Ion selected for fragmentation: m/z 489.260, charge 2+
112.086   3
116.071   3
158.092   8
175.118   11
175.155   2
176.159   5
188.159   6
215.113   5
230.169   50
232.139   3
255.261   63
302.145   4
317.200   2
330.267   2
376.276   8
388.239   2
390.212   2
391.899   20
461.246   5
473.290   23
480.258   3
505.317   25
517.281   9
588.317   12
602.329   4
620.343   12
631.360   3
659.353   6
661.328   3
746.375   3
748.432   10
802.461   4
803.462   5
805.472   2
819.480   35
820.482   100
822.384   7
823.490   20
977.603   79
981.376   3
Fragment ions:
230.169,cleaved tag
588.317,b4
175.118,y1
517.281,b3
158.092,y1-NH3
659.353,b5
461.246,y5
215.113,y2-NH3
302.145,y3-NH3
480.258,parent-H2O++
112.086,immonium R-NH3
661.328,y7
631.360,a5
232.139,y2
317.200,b1
390.212,y4
388.239,b2
Possible identities:
1. (+229.16)-SAEAASGR	90%
Formula: C36[13C]4H69N12[15N]O15
Calculated monoisotopic mass: 976.5141 Da
Explained intensity: 23%
From protein: MAP7 domain-containing protein 2 (Map7d2, A2AG50)
Protein's organism: Mus musculus
Neutral mass: 976.505 Da

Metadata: Sample source (organism): Mus musculus. Myelin purified from brain by sucrose gradient; acetone precipitation, DTT reduction, acrylamide alkylation, trypsin digestion, TMTsixplex labelling, OFFGEL fractionation (12 fractions), StageTip desalting; Easy-nLC C18 60 min gradient, Orbitrap Velos HCD top10. Experimental condition: material: brain myelin; mixed conditions: wild type and FA2H knockout at 6, 13 and 17 months. enzyme=trypsin. Measurements were performed with LTQ Orbitrap Velos as the instrument. These are deconvoluted peaks, so an ion of higher charge, the precursor included, can appear at its 1+ m/z.